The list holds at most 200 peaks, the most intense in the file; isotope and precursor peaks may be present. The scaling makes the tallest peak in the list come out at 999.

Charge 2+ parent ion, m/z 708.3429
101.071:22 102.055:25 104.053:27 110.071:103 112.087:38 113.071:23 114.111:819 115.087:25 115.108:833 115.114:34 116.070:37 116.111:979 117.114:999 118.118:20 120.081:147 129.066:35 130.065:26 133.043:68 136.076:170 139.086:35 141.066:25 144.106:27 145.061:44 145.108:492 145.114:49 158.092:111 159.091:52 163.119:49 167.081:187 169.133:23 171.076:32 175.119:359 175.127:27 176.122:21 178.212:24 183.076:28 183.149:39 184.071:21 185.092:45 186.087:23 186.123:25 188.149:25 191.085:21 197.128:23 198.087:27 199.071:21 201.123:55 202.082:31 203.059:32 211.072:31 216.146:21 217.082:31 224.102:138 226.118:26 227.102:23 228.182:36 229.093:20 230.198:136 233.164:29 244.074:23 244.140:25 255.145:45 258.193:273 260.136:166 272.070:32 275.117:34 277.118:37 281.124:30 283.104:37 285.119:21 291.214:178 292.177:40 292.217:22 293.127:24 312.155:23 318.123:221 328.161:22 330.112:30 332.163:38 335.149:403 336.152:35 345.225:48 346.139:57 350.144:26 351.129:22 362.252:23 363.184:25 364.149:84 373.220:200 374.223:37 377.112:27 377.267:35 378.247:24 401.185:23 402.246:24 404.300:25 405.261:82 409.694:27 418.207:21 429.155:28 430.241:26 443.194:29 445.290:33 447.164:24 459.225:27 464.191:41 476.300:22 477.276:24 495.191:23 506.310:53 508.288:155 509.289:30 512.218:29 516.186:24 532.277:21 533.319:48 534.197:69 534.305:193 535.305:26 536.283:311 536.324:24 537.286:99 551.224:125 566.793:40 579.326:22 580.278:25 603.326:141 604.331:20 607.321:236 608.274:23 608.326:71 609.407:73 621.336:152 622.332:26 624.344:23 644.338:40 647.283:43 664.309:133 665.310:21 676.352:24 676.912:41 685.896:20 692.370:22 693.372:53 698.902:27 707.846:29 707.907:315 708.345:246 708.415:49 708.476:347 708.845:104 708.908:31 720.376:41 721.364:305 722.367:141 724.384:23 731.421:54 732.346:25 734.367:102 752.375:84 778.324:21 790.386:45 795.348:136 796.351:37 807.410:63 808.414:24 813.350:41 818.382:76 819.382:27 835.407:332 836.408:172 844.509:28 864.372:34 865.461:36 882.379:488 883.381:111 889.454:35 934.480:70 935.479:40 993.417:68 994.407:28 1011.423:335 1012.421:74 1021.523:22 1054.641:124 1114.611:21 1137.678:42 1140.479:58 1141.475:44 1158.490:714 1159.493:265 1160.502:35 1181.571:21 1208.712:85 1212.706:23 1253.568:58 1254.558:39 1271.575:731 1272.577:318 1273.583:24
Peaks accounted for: 102.06 -> immonium E | 104.05 -> immonium M | 112.09 -> immonium R-NH3 | 114.11 -> tag reporter | 115.11 -> tag reporter | 115.11 -> tag reporter | 116.11 -> tag reporter | 117.11 -> tag reporter | 118.12 -> tag reporter isotope | 120.08 -> immonium F | 133.04 -> immonium C(cam) | 145.11 -> tag ion | 158.09 -> y(1)-NH3 | 175.12 -> y(1) | 176.12 -> y(1) isotope | 199.07 -> int ES-H2O | 201.12 -> int LS | 217.08 -> int ES | 230.20 -> a(1) | 258.19 -> b(1) | 277.12 -> int FE | 318.12 -> y(2)-NH3 | 332.16 -> int SML | 335.15 -> y(2) | 336.15 -> y(2) isotope | 346.14 -> int FES-H2O | 364.15 -> int FES | 377.11 -> int SEC[Carbamidomethyl] | 377.27 -> a(2) | 405.26 -> b(2) | 447.16 -> y(3)-NH3 | 464.19 -> y(3) | 495.19 -> int FESM | 506.31 -> a(3) | 534.20 -> y(4)-NH3 | 534.31 -> b(3) | 535.31 -> b(3) isotope | 551.22 -> y(4) | 603.33 -> b(4)-H2O | 604.33 -> b(4)-H2O isotope | 621.34 -> b(4) | 647.28 -> y(5)-NH3 | 664.31 -> y(5) | 665.31 -> y(5) isotope | 708.35 -> precursor^2+ | 708.85 -> precursor^2+ isotope | 724.38 -> a(5) | 734.37 -> b(5)-H2O | 752.38 -> b(5) | 778.32 -> y(6)-NH3 | 795.35 -> y(6) | 796.35 -> y(6) isotope | 864.37 -> y(7)-H2O | 865.46 -> b(6) | 882.38 -> y(7) | 883.38 -> y(7) isotope | 934.48 -> b(7)-H2O | 935.48 -> b(7)-H2O isotope | 993.42 -> y(8)-H2O | 1011.42 -> y(8) | 1012.42 -> y(8) isotope | 1140.48 -> y(9)-H2O | 1141.48 -> y(9)-H2O isotope | 1158.49 -> y(9) | 1159.49 -> y(9) isotope | 1160.50 -> y(9) 2nd isotope
Top candidate: [iTRAQ4plex]-LFESMLSEC[Carbamidomethyl]R (prob. 0.99)
PTMs: an iTRAQ 4-plex tag on the N-terminus and carbamidomethylation on C9; Calculated monoisotopic mass: 1414.6707 Da; Error: +0.4 ppm; Share of listed intensity explained: 56%; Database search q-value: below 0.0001; Taxon: Mus musculus; Residues the ladder does not order: none

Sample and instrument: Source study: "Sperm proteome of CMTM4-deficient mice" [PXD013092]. This one is from Mus musculus. Conditions of this sample: material: sperm; itraq mix: Cmtm4 knockout and wild type. Peptides were produced with trypsin as the protease. MS used: Q Exactive.